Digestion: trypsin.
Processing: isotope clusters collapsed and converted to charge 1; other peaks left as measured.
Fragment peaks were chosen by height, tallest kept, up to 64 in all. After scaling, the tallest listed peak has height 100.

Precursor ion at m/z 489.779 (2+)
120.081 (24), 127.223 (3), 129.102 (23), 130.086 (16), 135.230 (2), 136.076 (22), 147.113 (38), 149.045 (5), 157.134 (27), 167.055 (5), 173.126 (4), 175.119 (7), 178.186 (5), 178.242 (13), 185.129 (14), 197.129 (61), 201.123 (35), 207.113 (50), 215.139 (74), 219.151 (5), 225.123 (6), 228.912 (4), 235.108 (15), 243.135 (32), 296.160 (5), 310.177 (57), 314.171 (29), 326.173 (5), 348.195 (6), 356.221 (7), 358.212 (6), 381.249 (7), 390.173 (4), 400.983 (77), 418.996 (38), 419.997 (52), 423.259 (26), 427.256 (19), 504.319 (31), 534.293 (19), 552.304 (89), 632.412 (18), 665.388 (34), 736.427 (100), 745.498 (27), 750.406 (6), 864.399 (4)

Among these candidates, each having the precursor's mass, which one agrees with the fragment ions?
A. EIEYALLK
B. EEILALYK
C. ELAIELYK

Answer: C (ELAIELYK).

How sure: almost certain
Fragment assignments: 129.102 y1-H2O, 130.086 y1-NH3, 136.076 imm(Y), 147.113 y1, 157.134 int LA-CO, 185.129 int LA, 215.139 a2, 225.123 b2-H2O, 243.135 b2, 296.160 b3-H2O, 310.177 y2, 314.171 b3, 356.221 int IEL, 423.259 y3, 427.256 b4, 534.293 y4-H2O, 552.304 y4, 665.388 y5, 736.427 y6